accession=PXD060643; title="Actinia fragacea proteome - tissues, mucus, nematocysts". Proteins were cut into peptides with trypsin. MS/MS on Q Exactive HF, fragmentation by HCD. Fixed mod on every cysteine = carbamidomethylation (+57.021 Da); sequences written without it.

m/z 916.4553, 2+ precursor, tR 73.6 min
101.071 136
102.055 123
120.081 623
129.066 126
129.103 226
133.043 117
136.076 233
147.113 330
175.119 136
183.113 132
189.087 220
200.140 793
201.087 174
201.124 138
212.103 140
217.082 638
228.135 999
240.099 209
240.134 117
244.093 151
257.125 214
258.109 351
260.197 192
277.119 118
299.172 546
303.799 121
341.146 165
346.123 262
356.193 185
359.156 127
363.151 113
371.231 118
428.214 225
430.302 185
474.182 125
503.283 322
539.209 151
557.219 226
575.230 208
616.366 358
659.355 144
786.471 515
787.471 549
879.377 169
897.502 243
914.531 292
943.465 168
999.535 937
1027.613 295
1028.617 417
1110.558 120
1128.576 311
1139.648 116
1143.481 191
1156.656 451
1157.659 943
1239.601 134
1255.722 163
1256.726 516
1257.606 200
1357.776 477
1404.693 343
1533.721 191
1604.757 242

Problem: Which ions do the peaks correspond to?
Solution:
b2	228.14
y9	999.54
a2	200.14
immonium F	120.08
b3	299.17
y12	1404.69
y1	147.11
y10	1128.58
y14	1604.76
y1-H2O	129.10
b4	428.21
y2	260.20
y13	1533.72
y4	430.30
y11-H2O	1239.60
immonium E	102.06
y10-H2O	1110.56

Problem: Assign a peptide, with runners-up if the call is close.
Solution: NLAEFEEPDLEDLGIK
Match confidence: near certain, 99%

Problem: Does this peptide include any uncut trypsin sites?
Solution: No missed sites.

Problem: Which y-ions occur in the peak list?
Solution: y1, y2, y4, y9, y10, y12, y13 and y14.

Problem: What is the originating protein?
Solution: receptor protein-tyrosine kinase (LOC116296531, A0A6P8HVI3, Actinia tenebrosa), residues 838 to 853.